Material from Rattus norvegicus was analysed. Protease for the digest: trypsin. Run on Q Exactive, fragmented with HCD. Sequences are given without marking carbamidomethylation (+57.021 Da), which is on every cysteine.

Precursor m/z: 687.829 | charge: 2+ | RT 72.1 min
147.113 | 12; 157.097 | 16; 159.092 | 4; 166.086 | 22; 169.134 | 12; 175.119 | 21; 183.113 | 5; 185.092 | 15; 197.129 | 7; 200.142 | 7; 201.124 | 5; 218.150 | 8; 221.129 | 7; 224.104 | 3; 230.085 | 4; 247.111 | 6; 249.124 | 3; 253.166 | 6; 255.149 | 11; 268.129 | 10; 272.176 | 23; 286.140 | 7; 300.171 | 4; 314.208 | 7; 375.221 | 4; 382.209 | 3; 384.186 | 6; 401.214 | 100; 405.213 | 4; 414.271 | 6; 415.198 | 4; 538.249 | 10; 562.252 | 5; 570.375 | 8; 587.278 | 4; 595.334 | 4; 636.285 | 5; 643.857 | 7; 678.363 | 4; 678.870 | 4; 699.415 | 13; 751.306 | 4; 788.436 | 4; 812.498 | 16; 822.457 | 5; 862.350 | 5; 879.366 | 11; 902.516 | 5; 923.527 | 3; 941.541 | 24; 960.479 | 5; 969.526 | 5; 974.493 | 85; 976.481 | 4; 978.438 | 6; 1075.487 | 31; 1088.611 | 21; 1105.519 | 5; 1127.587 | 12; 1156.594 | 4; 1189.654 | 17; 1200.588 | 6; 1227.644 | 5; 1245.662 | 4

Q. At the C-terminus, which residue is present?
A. Residue: lysine (K).

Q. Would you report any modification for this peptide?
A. No modification to report.

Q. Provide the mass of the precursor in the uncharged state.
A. The neutral mass is 1373.643 Da, from (m/z − 1.00728) × 2.

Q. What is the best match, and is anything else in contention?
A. WLPVQDSGTEDK
Confidence: confident

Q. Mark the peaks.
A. y1 at 147.113, imm. W at 159.092, a2 at 272.176, b2 at 300.171, y10^2 at 538.249, y6 at 636.285, y7 at 751.306, y8-17 at 862.350, y8 at 879.366, y9 at 978.438, y10 at 1075.487
Probable co-eluting peptide: SPTFELERPVAK (2+, m/z 687.38): b2 at 185.092, y2 at 218.150, b3 at 286.140, y4 at 414.271, b5 at 562.252, y5 at 570.375, y6 at 699.415, y7 at 812.498, y8 at 941.541, b8 at 960.479, y9 at 1088.611, b10 at 1156.594, y10 at 1189.654, b11 at 1227.644